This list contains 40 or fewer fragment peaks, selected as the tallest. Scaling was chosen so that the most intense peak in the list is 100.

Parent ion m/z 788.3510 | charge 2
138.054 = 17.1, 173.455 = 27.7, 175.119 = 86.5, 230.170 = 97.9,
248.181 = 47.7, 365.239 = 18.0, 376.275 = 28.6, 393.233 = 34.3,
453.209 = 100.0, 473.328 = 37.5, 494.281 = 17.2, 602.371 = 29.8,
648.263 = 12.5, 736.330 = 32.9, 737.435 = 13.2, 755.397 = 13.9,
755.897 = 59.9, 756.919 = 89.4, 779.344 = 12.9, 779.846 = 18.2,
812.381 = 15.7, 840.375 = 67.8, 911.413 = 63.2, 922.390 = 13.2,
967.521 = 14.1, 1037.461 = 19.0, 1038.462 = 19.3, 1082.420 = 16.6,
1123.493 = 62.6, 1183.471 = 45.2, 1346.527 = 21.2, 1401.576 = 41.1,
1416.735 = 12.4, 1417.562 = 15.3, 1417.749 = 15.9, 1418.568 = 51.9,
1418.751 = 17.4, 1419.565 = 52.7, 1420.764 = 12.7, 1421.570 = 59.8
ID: [+229.1629]-YTC[+57.0215]GEAPDYDR
Probability: 99%
Also possible: n/a
Mods: a TMT 6/10/11-plex tag on the N-terminus and carbamidomethylation on C3 | Chemical formula: C64[13C]4H99N16[15N]O24S | Explained intensity: 53% | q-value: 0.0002 | From protein: Glutathione S-transferase Mu 3 (GSTM3, P21266) | Protein positions: 37-47 | Neutral mass: 1574.687 Da | Order not shown by the fragments: G4-E5, P7-D8, Y9-D10
Explained peaks:
y1: 175.119
whole tag: 230.170
a1: 365.239
b1: 393.233
y3: 453.209
b2: 494.281
y5-17: 648.263
y6: 736.330
precursor-18^2+: 779.344
precursor-18^2+ isotope: 779.846
a5: 812.381
b5: 840.375
b6: 911.413
y8: 922.390
y9: 1082.420
b8: 1123.493
y10: 1183.471
b10: 1401.576

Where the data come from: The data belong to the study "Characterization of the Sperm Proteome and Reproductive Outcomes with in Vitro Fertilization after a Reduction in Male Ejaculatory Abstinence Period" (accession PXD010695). Sample species: Homo sapiens. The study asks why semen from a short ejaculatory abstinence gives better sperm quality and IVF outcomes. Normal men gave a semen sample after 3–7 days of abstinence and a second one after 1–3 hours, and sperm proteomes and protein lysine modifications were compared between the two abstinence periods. Conditions of this sample: material: sperm from semen; clinical group: normal. The proteins were cleaved with trypsin. Instrument and fragmentation method: Orbitrap Fusion, HCD.